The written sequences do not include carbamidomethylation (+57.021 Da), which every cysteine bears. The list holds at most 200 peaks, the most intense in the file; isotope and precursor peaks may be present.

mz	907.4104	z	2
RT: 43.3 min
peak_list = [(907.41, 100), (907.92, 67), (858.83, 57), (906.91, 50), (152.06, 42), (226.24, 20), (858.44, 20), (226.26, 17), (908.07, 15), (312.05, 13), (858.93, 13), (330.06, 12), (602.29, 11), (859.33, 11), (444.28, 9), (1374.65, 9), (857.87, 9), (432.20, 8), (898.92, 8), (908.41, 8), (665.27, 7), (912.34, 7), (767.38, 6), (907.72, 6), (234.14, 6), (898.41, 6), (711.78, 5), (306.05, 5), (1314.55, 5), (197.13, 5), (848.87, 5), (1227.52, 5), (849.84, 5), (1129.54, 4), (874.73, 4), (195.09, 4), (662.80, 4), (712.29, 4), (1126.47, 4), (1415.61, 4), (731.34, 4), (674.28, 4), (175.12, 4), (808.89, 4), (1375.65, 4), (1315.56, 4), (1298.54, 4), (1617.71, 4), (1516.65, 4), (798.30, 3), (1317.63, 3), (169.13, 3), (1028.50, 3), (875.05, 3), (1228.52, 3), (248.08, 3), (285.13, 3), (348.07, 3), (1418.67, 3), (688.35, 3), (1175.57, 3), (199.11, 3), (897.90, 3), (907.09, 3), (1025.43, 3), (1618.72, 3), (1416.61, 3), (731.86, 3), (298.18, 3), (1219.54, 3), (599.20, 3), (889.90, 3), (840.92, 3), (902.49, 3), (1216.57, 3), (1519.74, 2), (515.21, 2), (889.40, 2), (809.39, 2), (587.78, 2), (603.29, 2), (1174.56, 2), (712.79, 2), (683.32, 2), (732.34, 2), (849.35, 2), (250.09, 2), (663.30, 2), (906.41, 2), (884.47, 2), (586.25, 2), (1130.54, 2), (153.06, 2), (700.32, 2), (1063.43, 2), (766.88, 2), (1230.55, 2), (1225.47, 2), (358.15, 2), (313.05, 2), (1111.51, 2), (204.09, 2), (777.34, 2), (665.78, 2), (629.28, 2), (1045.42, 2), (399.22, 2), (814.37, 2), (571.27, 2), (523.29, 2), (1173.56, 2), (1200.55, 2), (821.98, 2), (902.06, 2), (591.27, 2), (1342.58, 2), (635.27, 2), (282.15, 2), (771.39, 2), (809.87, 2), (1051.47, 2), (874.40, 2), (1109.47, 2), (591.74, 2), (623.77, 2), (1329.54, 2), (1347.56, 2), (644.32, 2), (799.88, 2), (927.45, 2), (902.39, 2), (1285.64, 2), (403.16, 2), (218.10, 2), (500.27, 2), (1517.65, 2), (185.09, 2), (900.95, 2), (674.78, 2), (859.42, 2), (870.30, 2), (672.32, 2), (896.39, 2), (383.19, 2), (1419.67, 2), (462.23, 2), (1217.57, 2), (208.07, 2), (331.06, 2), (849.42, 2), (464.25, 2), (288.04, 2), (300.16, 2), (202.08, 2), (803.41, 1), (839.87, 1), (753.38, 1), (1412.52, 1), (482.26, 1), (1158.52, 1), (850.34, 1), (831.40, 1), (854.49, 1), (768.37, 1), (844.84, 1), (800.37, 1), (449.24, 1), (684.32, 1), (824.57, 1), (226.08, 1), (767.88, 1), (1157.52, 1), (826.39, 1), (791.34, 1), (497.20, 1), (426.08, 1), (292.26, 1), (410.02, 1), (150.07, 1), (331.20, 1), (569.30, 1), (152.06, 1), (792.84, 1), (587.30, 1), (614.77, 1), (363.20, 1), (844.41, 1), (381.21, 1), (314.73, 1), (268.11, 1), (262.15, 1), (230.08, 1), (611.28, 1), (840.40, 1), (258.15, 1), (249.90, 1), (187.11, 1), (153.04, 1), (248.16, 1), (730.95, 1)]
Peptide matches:
- VPTTTSTTINAQS[Phospho]PCR | 99%
Molecular formula: C70H121N22O30PS; Calculated mass: 1812.8077 Da; Precursor error: -0.8 ppm; Share of listed intensity explained: 35%; Cleavages seen: 12 of 15; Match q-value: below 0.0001; Precursor neutral mass: 1812.806 Da
Fragment ions:
169.13	a2
175.12	y1
197.13	b2
282.15	internal PTT-H2O
298.18	b3
300.16	internal PTT
381.21	b4-H2O
399.22	b4
432.20	y3
482.26	b5-H2O
500.27	b5
569.30	b6-H2O
599.20	y4
629.28	y5-H3PO4
688.35	b7
700.32	y6-H3PO4
771.39	b8-H2O
798.30	y6
808.89	y15-H3PO4++
809.39	y15-H3PO4++ M+1
814.37	y7-H3PO4
848.87	y15-H2O++
884.47	b9-H2O
898.41	prec-H2O++
898.92	prec-H2O++ M+1
902.49	b9
907.41	prec++
907.92	prec++ M+1
908.41	prec++ M+2
912.34	y7
927.45	y8-H3PO4
1025.43	y8
1028.50	y9-H3PO4
1126.47	y9
1129.54	y10-H3PO4
1216.57	y11-H3PO4
1217.57	y11-H3PO4 M+1
1227.52	y10
1228.52	y10 M+1
1314.55	y11
1315.56	y11 M+1
1317.63	y12-H3PO4
1415.61	y12
1416.61	y12 M+1
1418.67	y13-H3PO4
1419.67	y13-H3PO4 M+1
1516.65	y13
1517.65	y13 M+1
1617.71	y14
1618.72	y14 M+1

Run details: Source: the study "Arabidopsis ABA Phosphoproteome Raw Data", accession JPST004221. The sample originates from Arabidopsis thaliana. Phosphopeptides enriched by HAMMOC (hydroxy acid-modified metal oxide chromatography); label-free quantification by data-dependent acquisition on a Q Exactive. Conditions of this sample: strain: Col-0; genotype: wild type; material: shoot; treatment: abscisic acid (ABA); dose: 50 µM; time: 90 min; extract: phosphopeptide enrichment (HAMMOC). Enzyme: trypsin. Spectra were recorded on Q Exactive using HCD fragmentation.